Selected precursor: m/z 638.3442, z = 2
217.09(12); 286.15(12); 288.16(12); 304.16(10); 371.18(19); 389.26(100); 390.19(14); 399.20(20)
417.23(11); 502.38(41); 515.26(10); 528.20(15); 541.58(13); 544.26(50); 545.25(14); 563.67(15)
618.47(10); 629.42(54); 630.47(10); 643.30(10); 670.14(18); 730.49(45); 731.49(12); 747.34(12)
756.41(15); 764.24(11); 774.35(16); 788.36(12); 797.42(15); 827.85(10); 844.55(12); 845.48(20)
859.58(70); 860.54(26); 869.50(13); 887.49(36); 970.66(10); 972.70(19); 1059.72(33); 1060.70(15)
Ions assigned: 389.26: y3, 859.58: y7, 629.42: parent-18^2+, 730.49: y6, 502.38: y4, 887.49: b8, 1059.72: y9, 860.54: y7 iso1, 399.20: b4-18, 972.70: y8, 774.35: b7, 1060.70: y9 iso1, 528.20: b5-18, 756.41: b7-18, 390.19: y3 iso1, 869.50: b8-18, 286.15: b3-18, 217.09: b2, 731.49: y6 iso1, 288.16: y2, 417.23: b4, 304.16: b3, 643.30: b6-18
Putative peptide: TDSIEDLLTLR, firm
PTMs: none
Elemental formula: C54H94N14O21
Theoretical neutral mass: 1274.6718 Da
Mass error: +1.6 ppm
Matched intensity: 70%
Cleavages seen: 7 of 10
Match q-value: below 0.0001
Organism: Cutibacterium granulosum
Precursor neutral mass: 1274.674 Da
Stretches of unproven order: T1-D2, D6-L7, L10-R11

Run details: This sample is of Cutibacterium granulosum DSM 20700 origin. The digesting enzyme was trypsin. Setup: Orbitrap Fusion Lumos, CID. The fragment scans are low resolution (about ±0.5 m/z).